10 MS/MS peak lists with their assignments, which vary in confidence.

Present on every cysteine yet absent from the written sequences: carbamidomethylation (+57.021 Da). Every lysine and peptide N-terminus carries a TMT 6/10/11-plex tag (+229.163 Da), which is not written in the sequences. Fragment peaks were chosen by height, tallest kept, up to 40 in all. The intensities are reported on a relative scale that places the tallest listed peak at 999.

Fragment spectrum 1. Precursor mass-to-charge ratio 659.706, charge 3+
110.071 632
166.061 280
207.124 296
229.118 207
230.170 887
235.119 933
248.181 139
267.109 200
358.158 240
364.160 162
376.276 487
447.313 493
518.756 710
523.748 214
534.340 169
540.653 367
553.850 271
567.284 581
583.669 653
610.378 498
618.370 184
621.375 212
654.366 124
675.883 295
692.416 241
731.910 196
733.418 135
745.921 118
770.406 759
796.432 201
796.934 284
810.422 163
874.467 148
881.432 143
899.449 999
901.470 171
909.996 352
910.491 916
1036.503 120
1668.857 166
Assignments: no ion series assigned
Top hit: unassigned

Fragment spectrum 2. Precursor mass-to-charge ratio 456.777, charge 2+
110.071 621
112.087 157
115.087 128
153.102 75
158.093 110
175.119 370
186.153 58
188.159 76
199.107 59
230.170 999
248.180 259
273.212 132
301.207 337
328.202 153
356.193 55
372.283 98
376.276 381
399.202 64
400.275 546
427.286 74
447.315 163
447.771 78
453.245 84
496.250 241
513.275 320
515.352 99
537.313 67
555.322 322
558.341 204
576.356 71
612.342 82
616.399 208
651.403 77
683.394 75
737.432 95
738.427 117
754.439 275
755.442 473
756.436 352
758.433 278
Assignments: y1 (175.119), y5 (513.275), y6 (612.342), b1 (301.207), b2 (400.275), b5 (651.403), b6 (738.427), y1-NH3 (158.093), y4-NH3 (399.202), y5-NH3 (496.250), a1 (273.212), a2 (372.283), precursor-H2O^2 (447.771), imm(R-NH3) (112.087), tag ion (230.170)
Top hit: AVPPGSR [tentative, 60%]; else other [tentative, 40%]

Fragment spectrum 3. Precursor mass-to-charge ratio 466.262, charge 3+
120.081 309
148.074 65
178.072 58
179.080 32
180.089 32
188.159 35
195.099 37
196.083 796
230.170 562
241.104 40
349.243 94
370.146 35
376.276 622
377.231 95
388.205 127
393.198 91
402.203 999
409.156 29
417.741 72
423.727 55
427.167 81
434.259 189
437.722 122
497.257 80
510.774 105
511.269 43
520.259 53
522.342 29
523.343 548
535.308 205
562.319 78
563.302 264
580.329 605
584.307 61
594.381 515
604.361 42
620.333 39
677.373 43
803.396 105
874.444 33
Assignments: y1 (376.276), y2 (523.343), y3 (594.381), b5 (803.396), imm(F) (120.081), tag ion (230.170)
Top hit: DITDEAFK [tentative, 50%]; else other [tentative, 50%]

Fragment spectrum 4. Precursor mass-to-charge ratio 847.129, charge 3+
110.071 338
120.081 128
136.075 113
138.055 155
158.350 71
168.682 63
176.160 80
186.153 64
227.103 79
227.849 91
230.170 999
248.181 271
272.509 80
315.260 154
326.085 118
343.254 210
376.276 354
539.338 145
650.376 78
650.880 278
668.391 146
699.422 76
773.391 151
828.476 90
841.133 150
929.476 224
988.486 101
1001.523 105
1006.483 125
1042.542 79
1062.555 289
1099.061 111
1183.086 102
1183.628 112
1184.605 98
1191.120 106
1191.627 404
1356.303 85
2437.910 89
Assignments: y1 (376.276), y2 (539.338), y3 (668.391), y13^2 (1042.542), y14^2 (1099.061), b1 (343.254), b4 (699.422), b5 (828.476), b7^2 (650.880), y3-H2O (650.376), a1 (315.260), precursor-H2O^3 (841.133), imm(Y) (136.075), tag ion (230.170)
Top hit: ILENEKDLEEAEEYK [fairly confident, 95%]

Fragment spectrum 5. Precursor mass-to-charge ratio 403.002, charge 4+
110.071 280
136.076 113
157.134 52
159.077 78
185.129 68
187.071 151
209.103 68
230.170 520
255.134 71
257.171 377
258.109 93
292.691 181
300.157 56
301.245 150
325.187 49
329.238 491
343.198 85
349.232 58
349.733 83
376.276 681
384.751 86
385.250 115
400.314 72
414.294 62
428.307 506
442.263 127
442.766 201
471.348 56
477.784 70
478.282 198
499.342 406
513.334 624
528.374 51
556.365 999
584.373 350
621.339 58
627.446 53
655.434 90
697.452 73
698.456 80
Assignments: y1 (376.276), y2 (513.334), y2^2 (257.171), y3 (584.373), y3^2 (292.691), y4 (697.452), y4^2 (349.232), b2 (414.294), imm(H) (110.071), tag ion (230.170)
Top hit: ALGSLPSGLAHK [leaning, 65%]; else other [doubtful, 35%]

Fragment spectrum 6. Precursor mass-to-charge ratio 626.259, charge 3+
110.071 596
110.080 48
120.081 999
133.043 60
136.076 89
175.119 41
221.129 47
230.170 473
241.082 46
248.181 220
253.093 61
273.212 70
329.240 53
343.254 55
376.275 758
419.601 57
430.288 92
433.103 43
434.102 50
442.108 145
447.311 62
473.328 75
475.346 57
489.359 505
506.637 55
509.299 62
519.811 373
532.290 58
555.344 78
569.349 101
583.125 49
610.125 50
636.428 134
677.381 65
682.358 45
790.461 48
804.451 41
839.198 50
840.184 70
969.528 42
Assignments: no ion series assigned
Top hit: no reliable match

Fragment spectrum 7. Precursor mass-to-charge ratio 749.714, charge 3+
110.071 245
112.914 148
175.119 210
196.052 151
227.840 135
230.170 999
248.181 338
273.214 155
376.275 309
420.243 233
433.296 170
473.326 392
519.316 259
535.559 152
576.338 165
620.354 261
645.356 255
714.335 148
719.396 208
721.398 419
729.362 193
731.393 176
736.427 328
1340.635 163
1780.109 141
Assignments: no ion series assigned
Top hit: not identified

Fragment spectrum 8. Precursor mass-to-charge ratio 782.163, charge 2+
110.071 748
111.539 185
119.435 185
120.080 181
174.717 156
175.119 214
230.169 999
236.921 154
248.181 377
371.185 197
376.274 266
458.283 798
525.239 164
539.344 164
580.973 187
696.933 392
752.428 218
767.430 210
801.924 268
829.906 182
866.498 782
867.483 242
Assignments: no ion series assigned
Top hit: no confident match

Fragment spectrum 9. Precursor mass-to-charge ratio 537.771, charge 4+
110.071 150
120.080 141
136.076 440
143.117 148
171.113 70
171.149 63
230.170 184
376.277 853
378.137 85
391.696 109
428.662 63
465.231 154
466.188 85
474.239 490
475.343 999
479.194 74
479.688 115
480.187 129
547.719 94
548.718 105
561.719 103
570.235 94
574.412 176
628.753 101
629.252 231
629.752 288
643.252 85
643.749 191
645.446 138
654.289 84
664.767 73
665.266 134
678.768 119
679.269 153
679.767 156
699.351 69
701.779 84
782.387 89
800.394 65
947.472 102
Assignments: no ion series assigned
Top hit: unknown

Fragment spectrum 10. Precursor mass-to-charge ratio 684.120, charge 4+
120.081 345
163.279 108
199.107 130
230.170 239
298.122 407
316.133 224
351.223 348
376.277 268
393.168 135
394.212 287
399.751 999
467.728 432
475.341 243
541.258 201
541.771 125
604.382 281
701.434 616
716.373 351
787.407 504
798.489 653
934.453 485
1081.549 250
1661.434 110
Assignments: y1 (376.277), y2 (475.341), y3 (604.382), y4 (701.434), y4^2 (351.223), y5 (798.489), y5^2 (399.751), b6 (716.373), b7 (787.407), b8 (934.453), internal PMS-H2O (298.122), internal PMS (316.133), imm(F) (120.081), tag ion (230.170)
Top hit: GTEAAGAM[Oxidation]FLEAIPMSIPPEVK [fairly confident, 90%]

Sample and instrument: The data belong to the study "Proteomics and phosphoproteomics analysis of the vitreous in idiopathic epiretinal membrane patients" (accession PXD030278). The sample analysed here came from Homo sapiens. The study characterizes the vitreous proteome and phosphoproteome of patients with idiopathic epiretinal membrane, compared with patients with idiopathic macular hole as controls, to find fibrosis-related biomarkers and therapeutic targets. Samples were TMT-labelled and pooled, with parallel reaction monitoring used for verification. Vitreous lysed with protease and phosphatase inhibitors, acetone-precipitated, trypsin-digested, TMT-labelled, high-pH RP fractionated into 9 fractions, IMAC phosphopeptide enrichment; nanoLC-MS/MS on Orbitrap Exploris 480 with FAIMS, DDA HCD. Digestion: trypsin. The spectra come from Orbitrap Exploris 480, and fragmentation was by HCD.